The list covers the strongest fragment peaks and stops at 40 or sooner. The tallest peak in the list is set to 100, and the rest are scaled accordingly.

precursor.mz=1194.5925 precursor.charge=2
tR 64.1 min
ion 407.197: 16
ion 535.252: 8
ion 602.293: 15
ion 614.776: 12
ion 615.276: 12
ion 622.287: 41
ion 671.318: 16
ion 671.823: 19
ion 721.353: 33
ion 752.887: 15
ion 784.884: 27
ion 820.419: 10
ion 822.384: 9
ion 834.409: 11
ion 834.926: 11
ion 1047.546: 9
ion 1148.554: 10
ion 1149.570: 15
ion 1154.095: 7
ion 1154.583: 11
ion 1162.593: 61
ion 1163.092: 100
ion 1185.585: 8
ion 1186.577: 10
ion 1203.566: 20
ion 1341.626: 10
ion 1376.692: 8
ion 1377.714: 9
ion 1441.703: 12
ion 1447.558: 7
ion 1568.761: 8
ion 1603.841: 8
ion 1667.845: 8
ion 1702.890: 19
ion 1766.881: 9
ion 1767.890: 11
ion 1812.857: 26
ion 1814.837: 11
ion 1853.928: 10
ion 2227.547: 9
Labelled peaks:
407.197,y3 +MEK
535.252,y4 +Q
622.287,y5 +S
721.353,y6 +V
820.419,y7 +V
1047.546,y9 +VQ
614.776,b10 2+
1341.626,b11 +L
671.318,b11 2+
1568.761,b13 +VQ
784.884,b13 2+
1667.845,b14 +V
834.409,b14 2+
1766.881,b15 +V
1853.928,b16 +S
1376.692,b12-CH4SO
1702.890,b15-CH4SO
1162.593,precursor-CH4SO 2+
1185.585,precursor-H2O 2+
615.276,b10 2+ M+1
671.823,b11 2+ M+1
1163.092,precursor-CH4SO 2+ M+1
1767.890,b15 M+1
Sequences that fit:
* M[Oxidation]MHTRPEESLLVQVVSQMEK [65%]
* MM[Oxidation]HTRPEESLLVQVVSQMEK [25%]
Too few site-determining ions to place the modification firmly.
Measured neutral mass: 2387.170 Da

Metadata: Digest: trypsin. Fragmented using HCD.